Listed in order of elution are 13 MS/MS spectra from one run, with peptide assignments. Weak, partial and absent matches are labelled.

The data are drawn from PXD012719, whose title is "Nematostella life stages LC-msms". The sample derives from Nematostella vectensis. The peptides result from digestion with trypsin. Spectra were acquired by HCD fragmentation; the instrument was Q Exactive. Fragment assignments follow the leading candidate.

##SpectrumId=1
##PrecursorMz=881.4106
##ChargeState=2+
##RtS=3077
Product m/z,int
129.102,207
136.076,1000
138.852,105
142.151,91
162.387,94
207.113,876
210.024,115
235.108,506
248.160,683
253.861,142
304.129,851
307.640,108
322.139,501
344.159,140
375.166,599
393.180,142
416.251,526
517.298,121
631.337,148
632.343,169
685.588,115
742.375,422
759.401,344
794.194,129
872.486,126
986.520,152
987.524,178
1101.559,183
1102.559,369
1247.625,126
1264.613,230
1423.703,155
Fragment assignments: none made
What it could be: unidentified

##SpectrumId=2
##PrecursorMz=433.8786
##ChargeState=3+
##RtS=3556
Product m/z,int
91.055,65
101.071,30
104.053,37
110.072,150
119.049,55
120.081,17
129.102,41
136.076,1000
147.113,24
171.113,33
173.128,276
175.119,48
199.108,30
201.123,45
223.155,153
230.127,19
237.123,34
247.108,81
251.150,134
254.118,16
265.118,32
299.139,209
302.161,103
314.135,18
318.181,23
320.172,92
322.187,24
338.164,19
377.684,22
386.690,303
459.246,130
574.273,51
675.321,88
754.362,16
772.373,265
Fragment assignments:
imm(H)	110.072
imm(F)	120.081
imm(Y)	136.076
internal PT-CO	171.113
internal TV-CO	173.128
y1	175.119
internal PT	199.108
internal TV	201.123
y3(2+)	230.127
internal YT-CO	237.123
internal YT-H2O	247.108
internal YT	265.118
a2	299.139
internal PTD	314.135
y2	322.187
y5(2+)	338.164
y6-H2O(2+)	377.684
y6(2+)	386.690
y3	459.246
y4	574.273
y5	675.321
y6-H2O	754.362
y6	772.373
What it could be:
* YYTVPTDHFR isolated at M+1 | very likely, 90%
Theoretical neutral mass: 1297.6091 Da
Cleavages seen: 6 of 9

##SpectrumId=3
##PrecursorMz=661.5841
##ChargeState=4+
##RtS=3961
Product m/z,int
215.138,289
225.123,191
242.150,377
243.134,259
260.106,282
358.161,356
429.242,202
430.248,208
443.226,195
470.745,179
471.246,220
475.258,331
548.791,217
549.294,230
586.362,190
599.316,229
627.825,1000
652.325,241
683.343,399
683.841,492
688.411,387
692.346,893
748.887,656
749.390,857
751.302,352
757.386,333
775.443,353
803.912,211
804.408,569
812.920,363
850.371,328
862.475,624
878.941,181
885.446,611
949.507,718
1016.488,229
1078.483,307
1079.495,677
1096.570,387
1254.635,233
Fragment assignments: none made
What it could be: not identified

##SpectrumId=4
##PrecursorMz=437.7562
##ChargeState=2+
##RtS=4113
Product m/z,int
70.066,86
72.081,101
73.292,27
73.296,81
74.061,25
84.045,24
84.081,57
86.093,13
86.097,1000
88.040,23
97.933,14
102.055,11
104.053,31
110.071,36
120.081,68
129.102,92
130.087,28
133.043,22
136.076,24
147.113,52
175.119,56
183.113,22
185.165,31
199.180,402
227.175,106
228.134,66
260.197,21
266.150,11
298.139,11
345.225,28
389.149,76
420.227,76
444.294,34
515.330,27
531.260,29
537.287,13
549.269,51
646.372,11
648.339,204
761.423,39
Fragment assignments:
imm(V)	72.081
imm(E-H2O)	84.045
imm(K-NH3)	84.081
imm(L/I)	86.097
imm(E)	102.055
y1-H2O	129.102
y1-NH3	130.087
imm(C(cam))	133.043
y1	147.113
a2	199.180
b2	227.175
y2	260.197
internal VEC[Carbamidomethyl]	389.149
y3	420.227
y4-H2O	531.260
y4	549.269
y5	648.339
y6	761.423
What it could be:
* LLVEC[Carbamidomethyl]LK | near certain, 98%
Theoretical neutral mass: 873.4994 Da
Cleavages seen: 6 of 6
From protein: Proteasome subunit beta (NEMVEDRAFT_v1g167347, A7S7D6)

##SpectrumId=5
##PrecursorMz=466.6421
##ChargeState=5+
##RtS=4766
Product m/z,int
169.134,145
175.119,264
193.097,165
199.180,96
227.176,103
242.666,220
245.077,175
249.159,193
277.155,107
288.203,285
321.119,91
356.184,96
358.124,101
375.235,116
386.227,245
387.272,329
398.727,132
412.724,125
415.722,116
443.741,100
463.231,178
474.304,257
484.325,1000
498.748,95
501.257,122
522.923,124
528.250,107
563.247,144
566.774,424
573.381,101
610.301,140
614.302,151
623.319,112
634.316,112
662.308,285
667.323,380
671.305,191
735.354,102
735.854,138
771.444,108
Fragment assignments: none made
What it could be: unassigned

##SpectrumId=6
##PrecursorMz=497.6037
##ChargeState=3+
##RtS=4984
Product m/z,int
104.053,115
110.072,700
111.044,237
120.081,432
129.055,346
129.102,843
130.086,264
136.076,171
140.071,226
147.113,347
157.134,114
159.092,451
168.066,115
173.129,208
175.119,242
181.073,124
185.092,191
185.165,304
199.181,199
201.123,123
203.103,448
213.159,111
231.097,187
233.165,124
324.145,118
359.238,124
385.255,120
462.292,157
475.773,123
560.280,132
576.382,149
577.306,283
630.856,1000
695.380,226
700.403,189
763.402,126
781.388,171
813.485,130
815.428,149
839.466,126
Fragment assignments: none made
What it could be: unidentified

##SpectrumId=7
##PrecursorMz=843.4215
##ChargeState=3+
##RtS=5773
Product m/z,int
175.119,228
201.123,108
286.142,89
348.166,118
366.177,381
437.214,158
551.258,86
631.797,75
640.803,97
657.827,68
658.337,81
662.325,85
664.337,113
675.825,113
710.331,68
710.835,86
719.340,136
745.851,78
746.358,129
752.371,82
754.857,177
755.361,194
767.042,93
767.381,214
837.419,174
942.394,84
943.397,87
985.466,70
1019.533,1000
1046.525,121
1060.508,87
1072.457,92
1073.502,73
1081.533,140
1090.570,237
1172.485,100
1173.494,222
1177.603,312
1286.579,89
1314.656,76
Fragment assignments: none made
What it could be: none found

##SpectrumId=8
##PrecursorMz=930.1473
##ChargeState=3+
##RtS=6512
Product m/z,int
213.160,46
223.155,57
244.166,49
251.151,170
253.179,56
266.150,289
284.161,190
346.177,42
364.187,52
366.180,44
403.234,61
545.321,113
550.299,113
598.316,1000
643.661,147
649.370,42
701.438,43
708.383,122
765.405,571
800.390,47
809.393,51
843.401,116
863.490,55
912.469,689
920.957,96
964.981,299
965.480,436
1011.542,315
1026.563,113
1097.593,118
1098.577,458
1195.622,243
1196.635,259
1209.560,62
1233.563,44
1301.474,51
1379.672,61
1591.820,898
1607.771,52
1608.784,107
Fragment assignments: none made
What it could be: not identified
Seems to contain ions of: HLDLAVNTMDSVLNGMK, 2+, precursor 929.47. Ions: b2 251.151, b3 366.180, b5 550.299, b6 649.370, y11 1209.560, y13 1379.672, y15 1607.771

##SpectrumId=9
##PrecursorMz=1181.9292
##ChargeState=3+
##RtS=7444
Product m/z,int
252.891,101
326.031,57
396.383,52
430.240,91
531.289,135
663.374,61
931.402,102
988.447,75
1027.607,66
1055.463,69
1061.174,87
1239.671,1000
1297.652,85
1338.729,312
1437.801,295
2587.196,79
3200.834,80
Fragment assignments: none made
What it could be: no peptide assigned

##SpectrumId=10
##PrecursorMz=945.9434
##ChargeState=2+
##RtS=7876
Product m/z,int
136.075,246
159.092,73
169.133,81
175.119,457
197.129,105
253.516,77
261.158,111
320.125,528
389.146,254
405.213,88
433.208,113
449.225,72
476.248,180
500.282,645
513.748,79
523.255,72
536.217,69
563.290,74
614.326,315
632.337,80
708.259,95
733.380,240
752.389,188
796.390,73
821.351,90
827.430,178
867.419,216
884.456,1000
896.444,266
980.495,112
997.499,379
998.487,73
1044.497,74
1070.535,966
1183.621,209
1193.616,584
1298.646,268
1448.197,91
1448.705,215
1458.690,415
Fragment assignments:
imm(W)	159.092
y1	175.119
internal FI	261.158
b3	320.125
internal IC[Carbamidomethyl]D	389.146
a4	405.213
b4	433.208
y4	500.282
internal DFIC[Carbamidomethyl]	536.217
y5	614.326
b6	708.259
b7	821.351
y7	827.430
y8	884.456
y9	1070.535
y10	1183.621
y11	1298.646
y12	1458.690
What it could be:
* GDFIC[Carbamidomethyl]DLWGNVNPIDR | near certain, 99%
Theoretical neutral mass: 1889.8730 Da
Cleavages seen: 10 of 15
From protein: SET domain-containing protein (NEMVEDRAFT_v1g248598, A7T2D6)

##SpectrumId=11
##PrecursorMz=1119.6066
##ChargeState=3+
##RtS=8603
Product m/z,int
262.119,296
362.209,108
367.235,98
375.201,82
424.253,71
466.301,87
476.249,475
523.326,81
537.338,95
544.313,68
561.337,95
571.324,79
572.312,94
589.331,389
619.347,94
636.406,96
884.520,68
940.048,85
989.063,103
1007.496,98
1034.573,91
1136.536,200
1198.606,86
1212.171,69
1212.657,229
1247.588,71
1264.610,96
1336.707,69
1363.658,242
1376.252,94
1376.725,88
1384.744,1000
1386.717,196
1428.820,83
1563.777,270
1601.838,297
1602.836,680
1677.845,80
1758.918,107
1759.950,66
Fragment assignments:
internal FN	262.119
b3	362.209
internal LFN	375.201
b4	476.249
b5-H2O	571.324
b5-NH3	572.312
b5	589.331
y5	619.347
b18-NH3(2+)	989.063
y8	1007.496
y9	1136.536
y21(2+)	1212.171
y10-NH3	1247.588
y10	1264.610
y11	1363.658
y24-NH3(2+)	1376.252
y24(2+)	1384.744
y13	1563.777
What it could be:
* TLFNIPFTPKVTLAHLTVVQELC[Carbamidomethyl]DMDLLK | very likely, 90%
Theoretical neutral mass: 3355.7924 Da
Cleavages seen: 10 of 28
From protein: Vitellogenin (NEMVEDRAFT_v1g205229, A7S177)

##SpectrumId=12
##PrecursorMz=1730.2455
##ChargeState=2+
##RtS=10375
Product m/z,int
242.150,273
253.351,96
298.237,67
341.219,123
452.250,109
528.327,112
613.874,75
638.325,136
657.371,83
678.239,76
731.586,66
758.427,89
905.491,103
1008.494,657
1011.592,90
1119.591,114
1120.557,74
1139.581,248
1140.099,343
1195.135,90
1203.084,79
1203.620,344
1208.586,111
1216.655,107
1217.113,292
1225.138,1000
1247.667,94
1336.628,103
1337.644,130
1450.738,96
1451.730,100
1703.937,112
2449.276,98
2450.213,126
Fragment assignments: none made
What it could be: no reliable match

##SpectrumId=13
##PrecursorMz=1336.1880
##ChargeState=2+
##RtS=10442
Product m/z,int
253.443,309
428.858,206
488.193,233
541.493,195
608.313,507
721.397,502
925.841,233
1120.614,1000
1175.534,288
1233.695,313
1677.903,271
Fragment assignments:
y5	608.313
y6	721.397
y10	1120.614
y11	1233.695
y15	1677.903
What it could be:
* LDTLC[Carbamidomethyl]DLYETLTITQAVIFANTR | toss-up, 60%
* anything else | toss-up, 40%